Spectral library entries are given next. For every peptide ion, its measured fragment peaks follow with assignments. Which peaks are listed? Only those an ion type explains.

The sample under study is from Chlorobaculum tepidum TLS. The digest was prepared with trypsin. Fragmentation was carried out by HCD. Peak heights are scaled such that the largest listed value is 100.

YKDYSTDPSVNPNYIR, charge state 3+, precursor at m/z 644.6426
185.092;9 [int(PS)]
189.087;6 [int(ST)]
199.071;13 [int(TD-H2O)]
212.103;8 [int(NP)]
217.082;14 [int(TD)]
251.102;7 [int(YS)]
271.176;19 [y2-NH3]
279.097;4 [int(DY)]
288.203;8 [y2]
292.166;8 [b2]
329.146;5 [b5(2+)]
331.685;20 [y5(2+)]
375.166;8 [int(PNY)]
398.203;6 [int(PSVN)]
407.193;8 [b3]
451.267;11 [y3]
548.285;6 [y4-NH3]
565.310;17 [y4]
662.363;100 [y5]
758.336;4 [b6]
759.380;8 [y6-NH3]
776.405;74 [y6]
855.353;6 [b7-H2O]
873.363;31 [b7]
875.474;16 [y7]
962.505;12 [y8]
1039.438;17 [b9-H2O]
1057.447;17 [b9]
1059.557;8 [y9]
1156.516;5 [b10]
ID confidence: 0.99

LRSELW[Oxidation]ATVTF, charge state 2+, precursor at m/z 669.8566
183.113;6 [int(TV-H2O)]
201.123;40 [int(TV)]
249.123;16 [y2-H2O]
267.134;93 [y2]
270.192;8 [b2]
302.172;8 [int(TVT)]
401.217;10 [b6(2+)]
427.730;22 [b7-H2O(2+)]
436.733;8 [b7(2+)]
469.245;9 [b4-NH3]
478.253;27 [b8-H2O(2+)]
486.267;40 [b4]
487.264;7 [b8(2+)]
571.357;12 [a5]
599.351;60 [b5]
801.424;44 [b6]
844.467;24 [a7]
872.461;32 [b7]
945.515;24 [a8]
955.498;100 [b8-H2O]
973.510;80 [b8]
1044.583;82 [a9]
1054.564;12 [b9-H2O]
1072.577;43 [b9]
1155.606;8 [b10-H2O]
ID confidence: 0.90

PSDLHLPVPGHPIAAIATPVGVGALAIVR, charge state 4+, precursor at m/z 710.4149
185.129;5 [int(IA)]
197.128;12 [int(PV)]
242.150;5 [int(GAL)]
251.150;5 [int(LH)]
254.150;19 [int(VPG)]
257.161;5 [y2-NH3]
274.188;5 [y2]
282.181;5 [int(PIA)]
300.119;5 [b3]
313.188;5 [int(VGVG)]
353.219;12 [int(PIAA)]
387.271;8 [y3]
413.203;4 [b4]
458.308;26 [y4]
501.608;10 [b15(3+)]
522.267;5 [a5]
526.335;11 [y11(2+)]
550.262;17 [b5]
571.393;20 [y5]
575.803;11 [b11(2+)]
635.351;9 [a6]
642.428;16 [y6]
663.346;38 [b6]
699.450;100 [y7]
716.390;11 [b14(2+)]
716.892;12 [b14(2+) iso1]
751.908;44 [b15(2+)]
794.453;4 [b25(3+)]
798.518;16 [y8]
808.451;19 [b16(2+)]
808.952;29 [b16(2+) iso1]
843.968;25 [b17(2+)]
844.469;28 [b17(2+) iso1]
855.539;84 [y9]
859.466;13 [b8]
885.488;32 [b18-H2O(2+)]
894.489;16 [b18(2+)]
894.993;24 [b18(2+) iso1]
954.606;16 [y10]
1021.061;4 [b21(2+)]
1051.659;23 [y11]
1150.596;12 [b11]
ID confidence: 0.99